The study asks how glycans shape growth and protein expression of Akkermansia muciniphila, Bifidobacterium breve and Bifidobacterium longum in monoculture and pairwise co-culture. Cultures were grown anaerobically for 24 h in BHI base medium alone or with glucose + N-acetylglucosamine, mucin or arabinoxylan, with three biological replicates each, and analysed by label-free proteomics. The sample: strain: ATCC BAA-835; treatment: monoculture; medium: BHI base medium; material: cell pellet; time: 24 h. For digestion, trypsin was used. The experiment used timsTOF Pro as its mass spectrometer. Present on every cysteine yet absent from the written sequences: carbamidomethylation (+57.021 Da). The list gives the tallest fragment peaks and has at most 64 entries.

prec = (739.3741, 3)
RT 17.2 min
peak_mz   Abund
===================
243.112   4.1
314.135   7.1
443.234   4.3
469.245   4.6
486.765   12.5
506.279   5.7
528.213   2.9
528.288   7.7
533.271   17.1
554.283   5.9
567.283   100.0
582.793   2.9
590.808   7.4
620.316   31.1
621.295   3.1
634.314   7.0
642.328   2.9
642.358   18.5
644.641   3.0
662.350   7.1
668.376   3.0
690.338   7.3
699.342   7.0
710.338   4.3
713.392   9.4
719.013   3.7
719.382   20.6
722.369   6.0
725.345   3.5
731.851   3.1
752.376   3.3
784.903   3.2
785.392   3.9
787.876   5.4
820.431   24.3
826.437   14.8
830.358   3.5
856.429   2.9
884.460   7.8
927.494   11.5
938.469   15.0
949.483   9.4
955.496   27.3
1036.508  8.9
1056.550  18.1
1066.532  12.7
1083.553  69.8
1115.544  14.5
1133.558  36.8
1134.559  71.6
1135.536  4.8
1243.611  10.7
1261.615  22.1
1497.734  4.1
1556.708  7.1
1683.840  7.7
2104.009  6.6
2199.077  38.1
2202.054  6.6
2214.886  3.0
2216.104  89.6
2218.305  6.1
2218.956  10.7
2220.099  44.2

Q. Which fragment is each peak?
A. y4 at 506.279, y5 +N at 620.316, y6 +V at 719.382, y7 +T at 820.431, y8 +E at 949.483, y9 +S at 1036.508, y10 +P at 1133.558, y10^2 at 567.283, y11 +Q at 1261.615, y15^2 at 787.876, b5 at 642.358, b6 +A at 713.392, b8 +NG at 884.460, b9 +A at 955.496, b10 +Q at 1083.553, b11^2 +P at 590.808, b14 +SET at 1497.734, y10-H2O at 1115.544, y11-H2O at 1243.611, b9-NH3 at 938.469, b9-H2O^2 at 469.245, b10-NH3 at 1066.532, b10-H2O^2 at 533.271, b13-NH3^2 at 690.338, precursor at 2216.104, int(PSE) at 314.135

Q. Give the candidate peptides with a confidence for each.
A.
* VDKWLANGAQPSETVNSMIR 99%

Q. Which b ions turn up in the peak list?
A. b5, b6, b8, b9, b10, b11 and b14.

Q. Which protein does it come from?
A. Small ribosomal subunit protein bS16 (rpsP, B2UMG5), residues 56 to 75.

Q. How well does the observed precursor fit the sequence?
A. From the calculated m/z, 739.3758, an error of -2.3 ppm follows.

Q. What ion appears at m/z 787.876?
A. m/z 787.876 = y15^2; the last 15 residues (ANGAQPSETVNSMIR), charge 2+.